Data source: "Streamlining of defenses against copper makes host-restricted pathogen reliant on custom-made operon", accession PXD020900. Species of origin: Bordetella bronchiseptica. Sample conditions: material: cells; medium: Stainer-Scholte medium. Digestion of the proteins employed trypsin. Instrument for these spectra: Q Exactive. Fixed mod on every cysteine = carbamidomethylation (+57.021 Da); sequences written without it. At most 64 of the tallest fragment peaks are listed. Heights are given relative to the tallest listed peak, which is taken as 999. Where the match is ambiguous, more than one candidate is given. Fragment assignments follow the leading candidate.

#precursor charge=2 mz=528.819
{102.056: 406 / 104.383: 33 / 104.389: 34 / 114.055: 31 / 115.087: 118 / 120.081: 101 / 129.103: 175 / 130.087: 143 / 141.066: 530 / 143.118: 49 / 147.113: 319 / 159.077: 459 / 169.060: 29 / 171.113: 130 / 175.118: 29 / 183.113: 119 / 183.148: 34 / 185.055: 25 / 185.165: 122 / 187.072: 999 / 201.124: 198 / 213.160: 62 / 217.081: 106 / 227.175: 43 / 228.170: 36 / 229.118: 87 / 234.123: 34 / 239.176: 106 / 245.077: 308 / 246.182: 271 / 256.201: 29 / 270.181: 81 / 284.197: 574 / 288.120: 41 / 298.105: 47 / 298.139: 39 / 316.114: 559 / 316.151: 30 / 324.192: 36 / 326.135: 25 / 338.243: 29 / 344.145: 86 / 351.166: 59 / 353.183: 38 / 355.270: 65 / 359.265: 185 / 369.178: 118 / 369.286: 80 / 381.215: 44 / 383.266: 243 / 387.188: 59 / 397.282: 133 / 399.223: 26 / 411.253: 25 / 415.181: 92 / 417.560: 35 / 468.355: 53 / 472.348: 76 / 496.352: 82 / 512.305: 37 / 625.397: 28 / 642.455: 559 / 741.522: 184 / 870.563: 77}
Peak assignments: 102.056 -> imm E, 129.103 -> y_1-18, 130.087 -> y_1-17, 143.118 -> int IG-28, 147.113 -> y_1, 159.077 -> a_2, 169.060 -> b_2-18, 171.113 -> int IG, 185.165 -> int VI-28, 187.072 -> b_2, 201.124 -> int EV-28, 213.160 -> int VI, 217.081 -> int DE-28, 227.175 -> int LL, 228.170 -> y_2-18, 229.118 -> int EV, 245.077 -> int DE, 246.182 -> y_2, 270.181 -> int VIG, 284.197 -> int IGL, 288.120 -> a_3, 298.105 -> b_3-18, 316.114 -> b_3, 326.135 -> int DEV-18, 344.145 -> int DEV, 359.265 -> y_3, 383.266 -> int VIGL, 387.188 -> a_4, 397.282 -> int IGLL, 399.223 -> int EVIG, 415.181 -> b_4, 472.348 -> y_4, 642.455 -> y_6, 741.522 -> y_7, 870.563 -> y_8
Possible sequences:
- ADEVIGLLVK (prob. 99%)
Molecular formula: C48H85N11O15; Theoretical neutral mass: 1055.6227 Da; Explained intensity: 78%; Order not fixed by the main ion series: A1-D2, I5-G6